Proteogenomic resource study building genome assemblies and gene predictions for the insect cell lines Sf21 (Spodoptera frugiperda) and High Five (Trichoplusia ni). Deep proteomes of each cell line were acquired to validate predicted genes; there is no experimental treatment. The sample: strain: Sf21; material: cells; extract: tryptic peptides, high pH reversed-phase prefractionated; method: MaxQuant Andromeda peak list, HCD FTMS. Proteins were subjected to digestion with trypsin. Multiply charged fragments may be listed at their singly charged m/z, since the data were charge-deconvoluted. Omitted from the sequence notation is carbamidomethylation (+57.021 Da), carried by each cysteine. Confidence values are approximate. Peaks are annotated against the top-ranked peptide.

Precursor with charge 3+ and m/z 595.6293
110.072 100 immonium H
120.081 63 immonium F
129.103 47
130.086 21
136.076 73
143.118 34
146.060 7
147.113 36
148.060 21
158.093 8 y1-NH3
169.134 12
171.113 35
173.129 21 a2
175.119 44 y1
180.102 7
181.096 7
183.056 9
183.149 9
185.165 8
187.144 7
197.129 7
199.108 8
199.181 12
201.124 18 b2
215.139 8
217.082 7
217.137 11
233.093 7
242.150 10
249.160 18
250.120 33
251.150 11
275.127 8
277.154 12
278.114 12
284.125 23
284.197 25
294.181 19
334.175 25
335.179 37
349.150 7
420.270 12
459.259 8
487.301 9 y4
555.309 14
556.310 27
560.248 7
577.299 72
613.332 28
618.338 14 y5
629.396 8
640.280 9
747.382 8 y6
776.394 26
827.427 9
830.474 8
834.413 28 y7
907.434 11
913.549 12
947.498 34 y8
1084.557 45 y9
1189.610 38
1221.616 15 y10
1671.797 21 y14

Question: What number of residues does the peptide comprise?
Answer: 15 residues.

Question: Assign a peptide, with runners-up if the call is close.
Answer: LSDTFHHLSEMALQR
Confidence: almost certain, 99%
Next best: n/a

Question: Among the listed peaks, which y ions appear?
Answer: y1, y4, y5, y6, y7, y8, y9, y10 and y14.

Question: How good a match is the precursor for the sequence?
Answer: The theoretical m/z is 595.6298, which gives an error of -0.8 ppm.